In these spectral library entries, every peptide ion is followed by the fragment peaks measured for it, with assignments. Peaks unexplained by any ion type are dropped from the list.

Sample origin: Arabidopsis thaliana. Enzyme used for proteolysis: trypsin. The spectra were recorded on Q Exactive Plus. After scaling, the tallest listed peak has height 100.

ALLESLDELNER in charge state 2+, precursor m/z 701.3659
102.055, 7 <immonium E>
157.133, 54 <a2>
173.128, 8 <int. SL-CO>
175.119, 21 <y1>
185.128, 84 <b2>
201.123, 9 <int. SL>
215.139, 19 <int. LE-CO>
228.134, 7 <int. LN>
243.134, 31 <int. LE>
244.092, 8 <int. NE>
298.212, 23 <b3>
312.154, 9 <int. LES-H2O>
330.166, 10 <int. LES>
418.203, 12 <y3>
531.289, 17 <y4>
660.331, 31 <y5>
775.357, 53 <y6>
888.442, 30 <y7>
975.473, 100 <y8>
1086.508, 16 <y9-H2O>
1104.516, 66 <y9>
1217.598, 34 <y10>
Est. probability: 0.99